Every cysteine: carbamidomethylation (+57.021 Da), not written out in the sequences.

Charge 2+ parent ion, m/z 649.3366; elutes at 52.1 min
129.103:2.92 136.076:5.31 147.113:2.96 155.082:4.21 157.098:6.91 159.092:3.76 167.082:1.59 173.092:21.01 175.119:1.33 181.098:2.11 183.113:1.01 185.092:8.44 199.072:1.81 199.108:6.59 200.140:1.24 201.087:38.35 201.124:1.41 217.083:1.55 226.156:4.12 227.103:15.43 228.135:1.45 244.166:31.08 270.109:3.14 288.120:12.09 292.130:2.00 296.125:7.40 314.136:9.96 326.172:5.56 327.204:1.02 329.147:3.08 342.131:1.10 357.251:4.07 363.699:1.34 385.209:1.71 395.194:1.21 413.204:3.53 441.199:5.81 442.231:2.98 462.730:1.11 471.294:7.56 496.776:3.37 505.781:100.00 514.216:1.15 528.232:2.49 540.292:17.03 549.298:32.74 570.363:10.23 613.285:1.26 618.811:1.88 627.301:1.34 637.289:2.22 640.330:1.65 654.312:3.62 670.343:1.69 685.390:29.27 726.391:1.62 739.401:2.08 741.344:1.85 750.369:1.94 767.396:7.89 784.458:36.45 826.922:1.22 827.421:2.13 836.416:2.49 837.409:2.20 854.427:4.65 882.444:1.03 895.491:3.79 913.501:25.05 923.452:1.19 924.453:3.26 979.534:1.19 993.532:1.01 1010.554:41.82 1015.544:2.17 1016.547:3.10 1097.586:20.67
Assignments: 147.113 -> y1 +K | 244.166 -> y2 +P | 357.251 -> y3 +L | 471.294 -> y4 +N | 570.363 -> y5 +V | 685.390 -> y6 +D | 784.458 -> y7 +V | 913.501 -> y8 +E | 1010.554 -> y9 +P | 505.781 -> y9++ | 1097.586 -> y10 +S | 549.298 -> y10++ | 201.087 -> b2 +AE | 288.120 -> b3 +S | 514.216 -> b5 +PE | 613.285 -> b6 +V | 129.103 -> y1-H2O | 226.156 -> y2-H2O | 895.491 -> y8-H2O | 993.532 -> y9-NH3 | 496.776 -> y9-H2O++ | 540.292 -> y10-H2O++ | 270.109 -> b3-H2O | 173.092 -> a2 | 640.330 -> parent-H2O++ | 157.098 -> int SP-CO | 167.082 -> int SP-H2O | 185.092 -> int SP | 199.072 -> int ES-H2O | 199.108 -> int PE-CO | 200.140 -> int NL-CO | 217.083 -> int ES | 227.103 -> int PE | 228.135 -> int NL | 296.125 -> int ESP-H2O | 314.136 -> int ESP | 326.172 -> int PEV | 327.204 -> int VNL | 329.147 -> int DVN | 413.204 -> int SPEV | 441.199 -> int PEVD | 442.231 -> int DVNL | 654.312 -> int PEVDVN
Possible sequences: {"AESPEVDVNLPK": "99%"}
Chemical formula: C56H92N14O21
Calculated mass: 1296.6561 Da
Mass error: +1.9 ppm
Explained intensity: 88%
Bond coverage: 10 of 11
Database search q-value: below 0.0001
Stretches of unproven order: A1-E2

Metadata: The biological material was derived from Cricetulus griseus. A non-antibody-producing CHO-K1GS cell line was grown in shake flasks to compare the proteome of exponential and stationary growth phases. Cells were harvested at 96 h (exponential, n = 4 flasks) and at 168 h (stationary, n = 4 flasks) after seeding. The sample: strain: CHO-K1GS (non-antibody producing); material: cell pellet; medium: CD FortiCHO with 4 mM L-glutamine; treatment: cycloheximide before harvest; dose: 100 µg/ml for 5 min; time: 96 h (exponential phase). The digest was prepared with trypsin. These are HCD spectra acquired on Orbitrap Eclipse.